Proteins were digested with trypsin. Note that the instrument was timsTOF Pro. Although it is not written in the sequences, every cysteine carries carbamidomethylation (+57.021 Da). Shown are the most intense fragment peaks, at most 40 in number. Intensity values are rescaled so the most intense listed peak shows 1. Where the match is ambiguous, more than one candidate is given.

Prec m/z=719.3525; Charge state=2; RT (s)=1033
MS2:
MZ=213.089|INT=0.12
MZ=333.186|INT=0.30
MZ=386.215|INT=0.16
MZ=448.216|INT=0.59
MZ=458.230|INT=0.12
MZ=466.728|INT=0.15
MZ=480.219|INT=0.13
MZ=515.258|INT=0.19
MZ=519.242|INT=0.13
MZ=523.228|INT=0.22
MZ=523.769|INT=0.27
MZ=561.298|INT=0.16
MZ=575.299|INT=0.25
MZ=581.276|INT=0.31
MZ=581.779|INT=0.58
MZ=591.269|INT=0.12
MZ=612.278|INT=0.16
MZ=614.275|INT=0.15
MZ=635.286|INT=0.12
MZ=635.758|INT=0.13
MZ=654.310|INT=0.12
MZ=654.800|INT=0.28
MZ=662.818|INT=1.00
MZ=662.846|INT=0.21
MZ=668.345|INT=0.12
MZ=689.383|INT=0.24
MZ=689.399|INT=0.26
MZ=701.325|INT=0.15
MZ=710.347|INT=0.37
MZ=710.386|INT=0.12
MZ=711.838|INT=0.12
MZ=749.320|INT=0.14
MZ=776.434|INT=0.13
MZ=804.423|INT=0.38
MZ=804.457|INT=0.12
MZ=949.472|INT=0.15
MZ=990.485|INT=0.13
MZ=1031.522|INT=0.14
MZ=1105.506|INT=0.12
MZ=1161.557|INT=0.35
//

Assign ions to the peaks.
mz,ion
333.186,y3
448.216,y4
458.230,y8-NH3++
515.258,y9-NH3++
523.769,y9++
561.298,y5
581.276,y10++
662.818,y11++
689.399,y6
710.347,p-H2O++
749.320,b6
804.423,y7
990.485,b8
1105.506,b9
1161.557,y10

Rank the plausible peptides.
IYDNQDKIDASR (prob. 0.99)

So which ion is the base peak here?
m/z 662.818 is y11++: the last 11 residues (YDNQDKIDASR), charge 2+.